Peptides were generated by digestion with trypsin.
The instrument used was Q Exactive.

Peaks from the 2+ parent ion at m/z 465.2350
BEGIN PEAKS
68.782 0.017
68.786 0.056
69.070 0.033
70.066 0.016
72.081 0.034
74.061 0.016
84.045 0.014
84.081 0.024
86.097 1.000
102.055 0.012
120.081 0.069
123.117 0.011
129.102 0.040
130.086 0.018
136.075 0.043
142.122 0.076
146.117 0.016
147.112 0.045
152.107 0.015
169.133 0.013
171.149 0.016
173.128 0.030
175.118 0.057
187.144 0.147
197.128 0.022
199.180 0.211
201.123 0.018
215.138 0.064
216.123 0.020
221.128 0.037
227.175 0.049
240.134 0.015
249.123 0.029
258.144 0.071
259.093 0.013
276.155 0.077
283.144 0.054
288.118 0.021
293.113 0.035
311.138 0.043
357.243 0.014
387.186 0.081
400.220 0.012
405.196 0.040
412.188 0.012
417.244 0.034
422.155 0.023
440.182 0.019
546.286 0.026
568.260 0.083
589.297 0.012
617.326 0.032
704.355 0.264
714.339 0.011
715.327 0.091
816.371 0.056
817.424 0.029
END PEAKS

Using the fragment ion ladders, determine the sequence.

Precursor m/z = 465.2350, charge = 2+, neutral mass = 928.455 Da.

For the y series, read from the C-terminus and start from water plus a proton (19.018):
y1 147.112: +128.094 = K
y2 276.155: +129.043 = E
y3 405.196: +129.041 = E
y4 568.260: +163.064 = Y
y5 715.327: +147.067 = F
y6 816.371: +101.044 = T
Intact peptide (MH+) less the final y ion: 113.09 = L/I

We match the spectrum to ITFYEEK, calculated mass 928.454 Da. The ladders do not distinguish L from I.

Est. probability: 0.99
Ions assigned: 147.112 y1 +K, 276.155 y2 +E, 405.196 y3 +E, 568.260 y4 +Y, 715.327 y5 +F, 816.371 y6 +T, 215.138 b2 +IT, 129.102 y1-18, 130.086 y1-17, 258.144 y2-18, 387.186 y3-18, 197.128 b2-18, 187.144 a2, 221.128 int. TF-28, 249.123 int. TF, 259.093 int. EE, 283.144 int. FY-28, 293.113 int. YE, 311.138 int. FY, 412.188 int. TFY, 422.155 int. YEE, 440.182 int. FYE, 74.061 immonium T, 84.045 immonium E-18, 84.081 immonium K-17, 86.097 immonium L/I, 102.055 immonium E, 120.081 immonium F, 136.075 immonium Y
Likely co-fragmented peptide: LLSAEIER, charge 2, m/z 465.77; its peaks: 175.118 y1, 227.175 b2, 417.244 y3, 546.286 y4, 617.326 y5, 704.355 y6